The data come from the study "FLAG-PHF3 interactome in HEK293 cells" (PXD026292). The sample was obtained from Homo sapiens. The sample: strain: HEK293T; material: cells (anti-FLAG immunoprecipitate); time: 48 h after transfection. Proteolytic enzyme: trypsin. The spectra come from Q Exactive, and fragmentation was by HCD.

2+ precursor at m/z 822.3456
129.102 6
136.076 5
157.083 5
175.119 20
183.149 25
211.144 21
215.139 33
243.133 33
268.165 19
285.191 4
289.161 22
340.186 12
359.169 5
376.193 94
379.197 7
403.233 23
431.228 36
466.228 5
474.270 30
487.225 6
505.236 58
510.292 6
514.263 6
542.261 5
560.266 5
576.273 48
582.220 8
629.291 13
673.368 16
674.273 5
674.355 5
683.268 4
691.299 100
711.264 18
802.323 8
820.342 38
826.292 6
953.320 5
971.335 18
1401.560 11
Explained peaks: 691.299 = y6 | 376.193 = y3 | 505.236 = y4 | 576.273 = y5 | 820.342 = y7 | 431.228 = int(PLGY) | 243.133 = b2 | 215.139 = a2 | 183.149 = int(PL-CO) | 289.161 = y2 | 211.144 = int(PL) | 175.119 = y1 | 268.165 = int(PLG) | 711.264 = int(PLGYC[Trioxidation]E) | 971.335 = y8 | 340.186 = b3 | 1401.560 = y12 | 582.220 = int(PLGYC[Trioxidation]) | 487.225 = y4-H2O | 510.292 = b5 | 953.320 = y8-H2O | 674.273 = y6-NH3 | 359.169 = y3-NH3 | 136.076 = Imm-Y
Hits:
* IEPLGYC[Trioxidation]EDAESNR, probability 90%
Modified residues: trioxidation on C7 | Elemental formula: C66H102N18O29S | Precursor error: -0.9 ppm | Explained intensity: 81% | Cleavages seen: 11 of 13 | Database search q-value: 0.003 | From protein: PHD finger protein 3 (PHF3, Q92576) | Organism: Homo sapiens | Observed mass: 1642.677 Da